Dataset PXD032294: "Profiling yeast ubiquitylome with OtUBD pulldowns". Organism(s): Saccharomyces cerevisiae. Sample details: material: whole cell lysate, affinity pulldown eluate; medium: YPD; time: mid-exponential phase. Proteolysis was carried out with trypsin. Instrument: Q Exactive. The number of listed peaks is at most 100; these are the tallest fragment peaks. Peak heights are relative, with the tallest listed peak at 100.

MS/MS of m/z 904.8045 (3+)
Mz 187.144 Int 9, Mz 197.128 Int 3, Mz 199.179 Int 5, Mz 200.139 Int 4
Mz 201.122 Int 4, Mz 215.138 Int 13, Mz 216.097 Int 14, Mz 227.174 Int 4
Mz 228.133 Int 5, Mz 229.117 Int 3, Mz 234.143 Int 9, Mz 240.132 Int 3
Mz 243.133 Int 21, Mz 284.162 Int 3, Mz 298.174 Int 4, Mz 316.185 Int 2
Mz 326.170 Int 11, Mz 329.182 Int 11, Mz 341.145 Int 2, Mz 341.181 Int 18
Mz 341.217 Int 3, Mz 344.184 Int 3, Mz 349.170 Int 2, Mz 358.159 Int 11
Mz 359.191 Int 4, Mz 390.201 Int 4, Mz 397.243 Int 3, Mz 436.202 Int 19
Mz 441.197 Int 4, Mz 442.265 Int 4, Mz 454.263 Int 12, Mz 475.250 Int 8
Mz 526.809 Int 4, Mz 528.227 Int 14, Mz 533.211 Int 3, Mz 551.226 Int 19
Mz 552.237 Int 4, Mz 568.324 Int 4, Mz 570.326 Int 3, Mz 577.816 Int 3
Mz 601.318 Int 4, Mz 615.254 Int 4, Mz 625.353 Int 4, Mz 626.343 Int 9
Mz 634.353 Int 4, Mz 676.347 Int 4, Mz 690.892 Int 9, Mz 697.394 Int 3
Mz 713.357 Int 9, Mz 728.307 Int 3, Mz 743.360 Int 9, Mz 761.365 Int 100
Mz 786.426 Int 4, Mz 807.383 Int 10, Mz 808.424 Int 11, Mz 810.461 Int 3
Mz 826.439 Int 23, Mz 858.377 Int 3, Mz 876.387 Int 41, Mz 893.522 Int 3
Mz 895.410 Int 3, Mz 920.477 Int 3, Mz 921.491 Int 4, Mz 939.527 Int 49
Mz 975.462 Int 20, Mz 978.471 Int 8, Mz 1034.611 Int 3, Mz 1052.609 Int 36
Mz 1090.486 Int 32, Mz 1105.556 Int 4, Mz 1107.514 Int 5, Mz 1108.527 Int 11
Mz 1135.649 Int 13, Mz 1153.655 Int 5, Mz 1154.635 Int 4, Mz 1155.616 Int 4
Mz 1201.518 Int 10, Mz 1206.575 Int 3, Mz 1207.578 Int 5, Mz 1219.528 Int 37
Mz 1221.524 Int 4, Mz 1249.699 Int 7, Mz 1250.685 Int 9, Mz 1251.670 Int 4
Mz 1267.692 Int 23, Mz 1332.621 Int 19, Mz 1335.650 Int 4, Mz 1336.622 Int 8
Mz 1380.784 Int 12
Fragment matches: 234.143: y2 +SK | 349.170: y3 +D | 436.202: y4 +S | 551.226: y5 +D | 761.365: y7 +PI | 876.387: y8 +D | 975.462: y9 +V | 1090.486: y10 +D | 1219.528: y11 +E | 1332.621: y12 +L | 243.133: b2 +LE | 390.201: b3 +F | 713.357: b6 +VHS | 826.439: b7 +L | 939.527: b8 +L | 1052.609: b9 +I | 526.809: b9 2+ | 1153.655: b10 +T | 1267.692: b11 +N | 634.353: b11 2+ | 1380.784: b12 +L | 690.892: b12 2+ | 533.211: y5-H2O | 743.360: y7-H2O | 858.377: y8-H2O | 1201.518: y11-H2O | 808.424: b7-H2O | 1135.649: b10-H2O | 568.324: b10-H2O 2+ | 1249.699: b11-H2O | 1250.685: b11-NH3 | 625.353: b11-H2O 2+ | 215.138: a2 | 199.179: int. LL-CO | 200.139: int. NL-CO | 201.122: int. SL | 216.097: int. TN | 227.174: int. LL | 228.133: int. NL | 229.117: int. ID | 326.170: int. DPI | 329.182: int. ITN | 341.217: int. NLL | 358.159: int. LED | 441.197: int. DPID | 442.265: int. LITN | 528.227: int. PIDSD
Sequence: LEFVHSLLITNLLEDVDPIDSDSK
Est. probability: 0.99
Modified residues: none | Molecular formula: C121H194N28O42 | Theoretical neutral mass: 2711.3905 Da | Precursor mass error: +0.4 ppm | Bonds covered: 18 of 23 | Source protein: Phosphate system positive regulatory protein PHO81 (PHO81, P17442) | Protein positions: 437-460 | Precursor neutral mass: 2711.392 Da | Order not shown by the fragments: L1-E2, V4-S6, P18-I19, S23-K24